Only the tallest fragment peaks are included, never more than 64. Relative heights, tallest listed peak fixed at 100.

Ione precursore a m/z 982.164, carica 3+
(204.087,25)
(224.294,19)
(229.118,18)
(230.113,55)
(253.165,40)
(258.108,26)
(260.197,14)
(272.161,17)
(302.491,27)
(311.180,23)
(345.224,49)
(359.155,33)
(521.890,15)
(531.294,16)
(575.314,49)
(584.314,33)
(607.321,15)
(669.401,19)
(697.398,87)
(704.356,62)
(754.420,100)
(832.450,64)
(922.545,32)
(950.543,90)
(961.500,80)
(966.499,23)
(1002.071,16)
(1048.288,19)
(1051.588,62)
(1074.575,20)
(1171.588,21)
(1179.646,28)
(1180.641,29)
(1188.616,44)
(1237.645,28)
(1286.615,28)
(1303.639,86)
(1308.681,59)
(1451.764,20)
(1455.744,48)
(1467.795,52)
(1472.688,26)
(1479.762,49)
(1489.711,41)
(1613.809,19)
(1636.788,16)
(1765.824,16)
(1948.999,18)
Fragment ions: 345.224 = y3, 575.314 = y5, 704.356 = y6, 832.450 = y7, 961.500 = y8, 1074.575 = y9, 1188.616 = y10, 1303.639 = y11, 1489.711 = y12, 1636.788 = y13, 1765.824 = y14, 584.314 = b4, 697.398 = b5, 754.420 = b6, 950.543 = b8, 1051.588 = b9, 1179.646 = b10, 1308.681 = b11, 1455.744 = b12, 1171.588 = y10-NH3, 1286.615 = y11-NH3, 1472.688 = y12-NH3, 669.401 = a5, 922.545 = a8, 230.113 = internal-TQ, 258.108 = internal-EQ, 359.155 = internal-TQE, 1180.641 = b10 13C
Proposed peptide: [Carbamidomethyl]-LREQLGPVTQEFWDNLEKETEGLR - tentative, 40% or LRE[Carbamidomethyl]QLGPVTQEFWDNLEKETEGLR - speculative, 25%

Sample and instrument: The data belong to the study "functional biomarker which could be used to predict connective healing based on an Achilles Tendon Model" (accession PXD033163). Species sampled: Homo sapiens. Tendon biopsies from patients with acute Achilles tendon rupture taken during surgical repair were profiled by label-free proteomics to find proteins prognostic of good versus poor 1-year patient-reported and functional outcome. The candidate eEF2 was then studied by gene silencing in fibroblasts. Sample details: material: Achilles tendon biopsy; clinical group: acute Achilles tendon rupture; method: C18 nanoLC, Q Exactive HF, data-dependent HCD. Peptides were generated by digestion with trypsin. Fragmentation | HCD.